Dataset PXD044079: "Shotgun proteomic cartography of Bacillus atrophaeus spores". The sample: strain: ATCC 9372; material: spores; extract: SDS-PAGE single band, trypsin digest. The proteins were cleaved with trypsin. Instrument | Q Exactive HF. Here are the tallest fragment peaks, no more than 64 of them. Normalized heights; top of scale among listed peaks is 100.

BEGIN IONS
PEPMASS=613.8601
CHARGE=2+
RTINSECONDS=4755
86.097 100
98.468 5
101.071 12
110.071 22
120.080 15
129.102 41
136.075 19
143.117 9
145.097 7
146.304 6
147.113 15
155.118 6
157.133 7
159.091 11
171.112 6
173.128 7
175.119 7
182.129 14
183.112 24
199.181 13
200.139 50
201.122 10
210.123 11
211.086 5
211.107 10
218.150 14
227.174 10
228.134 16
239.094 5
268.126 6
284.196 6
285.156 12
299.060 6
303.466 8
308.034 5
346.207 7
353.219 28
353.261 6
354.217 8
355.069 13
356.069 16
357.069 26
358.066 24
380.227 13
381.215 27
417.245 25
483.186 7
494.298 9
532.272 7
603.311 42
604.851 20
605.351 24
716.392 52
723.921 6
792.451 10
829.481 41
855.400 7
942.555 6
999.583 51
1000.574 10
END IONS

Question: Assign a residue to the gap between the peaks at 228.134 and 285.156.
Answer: The two peaks differ by 57.022; this matches glycine (G), residue mass 57.021.

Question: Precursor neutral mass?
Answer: The m/z less the proton mass (1.00728), all multiplied by 2, is 1225.706 Da.

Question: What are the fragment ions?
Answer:
| m/z | ion |
|---|---|
| 147.113 | y1 |
| 218.150 | y2 |
| 346.207 | y3 |
| 417.245 | y4 |
| 532.272 | y5 |
| 603.311 | y6 |
| 716.392 | y7 |
| 829.481 | y8 |
| 942.555 | y9 |
| 999.583 | y10 |
| 228.134 | b2 |
| 285.156 | b3 |
| 129.102 | y1-H2O |
| 201.122 | y2-NH3 |
| 210.123 | b2-H2O |
| 211.107 | b2-NH3 |
| 268.126 | b3-NH3 |
| 380.227 | b4-H2O |
| 381.215 | b4-NH3 |
| 494.298 | b5-NH3 |
| 101.071 | a1 |
| 200.139 | a2 |
| 604.851 | parent-H2O 2+ |
| 605.351 | parent-NH3 2+ |
| 143.117 | GL-CO internal |
| 171.112 | GL internal |
| 199.181 | LL-CO internal |
| 227.174 | LL internal |
| 284.196 | GLL internal |
| 86.097 | imm(L/I) |

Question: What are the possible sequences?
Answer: QVGLLLADAQAK
Certainty: 0.99
Lower-ranked matches: none found

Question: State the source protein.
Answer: Signal transduction histidine-protein kinase/phosphatase DegS (BATR1942_15645, A0ABM5M1Q8), residues 155 to 166.

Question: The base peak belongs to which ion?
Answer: Identity of m/z 86.097: imm(L/I) - the immonium ion of leucine or isoleucine.